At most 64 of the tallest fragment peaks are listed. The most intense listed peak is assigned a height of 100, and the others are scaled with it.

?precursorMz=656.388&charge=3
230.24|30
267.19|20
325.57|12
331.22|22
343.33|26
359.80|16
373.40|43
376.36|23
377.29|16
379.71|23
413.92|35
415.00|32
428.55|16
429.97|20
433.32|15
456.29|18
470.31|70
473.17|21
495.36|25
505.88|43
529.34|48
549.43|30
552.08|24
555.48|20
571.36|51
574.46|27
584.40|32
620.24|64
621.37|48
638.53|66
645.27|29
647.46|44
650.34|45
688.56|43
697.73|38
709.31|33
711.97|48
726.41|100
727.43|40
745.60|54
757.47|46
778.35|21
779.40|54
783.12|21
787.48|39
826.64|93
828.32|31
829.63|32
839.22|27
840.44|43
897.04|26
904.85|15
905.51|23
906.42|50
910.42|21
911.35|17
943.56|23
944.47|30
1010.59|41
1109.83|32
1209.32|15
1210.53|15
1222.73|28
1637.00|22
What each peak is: 267.19 = y4^2+; 331.22 = y2; 343.33 = b1; 373.40 = y6^2+; 428.55 = a2; 429.97 = y7^2+; 456.29 = b2 or y12-H2O^3+; 505.88 = b7^2+; 555.48 = b8^2+; 571.36 = y10^2+; 584.40 = b3; 697.73 = b4; 709.31 = b11-H2O^2+; 745.60 = y6; 826.64 = b5; 897.04 = b14^2+; 1010.59 = b7; 1109.83 = b8; 1222.73 = b9; 1637.00 = b13
Suggested sequence: [TMT6plex]-ILQIELAVLPDSDRR
Match probability: 99%
Mods: a TMT 6/10/11-plex tag on the N-terminus
Chemical formula: C84[13C]4H152N23[15N]O26
Monoisotopic mass: 1966.1414 Da
Matched intensity: 31%

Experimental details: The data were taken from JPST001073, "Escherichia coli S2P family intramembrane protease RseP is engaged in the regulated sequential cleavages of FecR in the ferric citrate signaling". Origin (species): Escherichia coli. Sample conditions: strain: K-12 ΔrseA ΔrseP (KK377); material: cells; extract: membrane fraction; medium: L broth with 0.4% glucose, 1 mM IPTG, 1 mM cAMP; time: mid-log phase; method: TMT 6-plex, SPS-MS3, Orbitrap Fusion Lumos, CID ion trap MS2; tmt channels: RseP wild type and RseP(E23Q) mutant, 3 replicates each. Digestion was done with trypsin. Fragment tolerance: 0.5 m/z.